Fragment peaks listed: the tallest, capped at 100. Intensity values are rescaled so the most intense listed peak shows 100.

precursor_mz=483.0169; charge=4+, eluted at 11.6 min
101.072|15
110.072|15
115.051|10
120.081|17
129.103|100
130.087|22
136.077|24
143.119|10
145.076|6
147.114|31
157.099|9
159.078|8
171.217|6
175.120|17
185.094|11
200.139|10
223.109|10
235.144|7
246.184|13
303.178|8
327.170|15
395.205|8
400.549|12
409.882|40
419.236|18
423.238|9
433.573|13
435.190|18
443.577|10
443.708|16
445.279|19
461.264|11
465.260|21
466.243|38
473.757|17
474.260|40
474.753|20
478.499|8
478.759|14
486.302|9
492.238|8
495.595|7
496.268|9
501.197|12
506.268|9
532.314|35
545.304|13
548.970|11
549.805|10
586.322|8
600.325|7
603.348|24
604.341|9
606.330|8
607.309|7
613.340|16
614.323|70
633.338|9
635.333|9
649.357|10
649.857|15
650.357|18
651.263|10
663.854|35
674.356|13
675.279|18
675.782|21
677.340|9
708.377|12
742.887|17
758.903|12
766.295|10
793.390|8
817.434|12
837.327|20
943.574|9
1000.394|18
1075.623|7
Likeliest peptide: GGGLKGYAHRTEVASAQVK (prob. 99%)
Mods: none
Species: Acididesulfobacillus acetoxydans
Observed mass: 1928.038 Da
Order not shown by the fragments: G3-L4, G6-Y7, H9-T11, A16-Q17
Fragment annotation: y1-H2O 129.103; b12 2+ 614.323; b12 3+ 409.882; y5 532.314; b13 2+ 663.854; y1 147.114; immonium Y 136.077; y6 603.348; y1-NH3 130.087; y4 445.279; b15 2+ 742.887; y11 2+ 613.340; immonium H 110.072; immonium Q 101.072; prec-NH3 4+ 478.759; y2 246.184; y14 2+ 758.903; y15 3+ 548.970; b11 2+ 549.805; b2 115.051; b7 633.338; y14 3+ 506.268; y11-H2O 2+ 604.341; y6-NH3 586.322; b15 3+ 495.595

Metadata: Sample from Acididesulfobacillus acetoxydans. Sample details: strain: DSM 29876; material: cells; medium: anoxic basal medium with glycerol and yeast extract; time: mid-exponential phase; treatment: sulfate as electron acceptor (20 mM sulfate). Cleaved with trypsin. Measured on Orbitrap Exploris 480 (HCD).